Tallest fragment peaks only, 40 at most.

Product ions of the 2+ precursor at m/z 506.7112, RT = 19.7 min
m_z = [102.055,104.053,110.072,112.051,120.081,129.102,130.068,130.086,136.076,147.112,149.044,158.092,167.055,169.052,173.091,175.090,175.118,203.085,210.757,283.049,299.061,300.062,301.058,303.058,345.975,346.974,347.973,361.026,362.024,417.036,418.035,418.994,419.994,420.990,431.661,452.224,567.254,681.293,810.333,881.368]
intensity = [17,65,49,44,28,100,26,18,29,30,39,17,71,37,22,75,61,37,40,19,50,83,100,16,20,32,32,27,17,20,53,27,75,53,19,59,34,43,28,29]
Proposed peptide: MAENN[Deamidated]GGYR, probability 99%
Modifications: deamidation on N5
Chemical formula: C40H61N13O16S
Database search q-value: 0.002
Observed mass: 1011.408 Da
Identified fragments: 175.12 y1+; 452.22 y4+; 567.25 y5+; 681.29 y6+; 810.33 y7+; 881.37 y8+; 203.09 b2+; 158.09 y1-NH3+; 175.09 a2+; 102.06 immonium E; 104.05 immonium M; 136.08 immonium Y

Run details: The peptides come from proteins digested with trypsin. Instrument of acquisition: Q Exactive HF.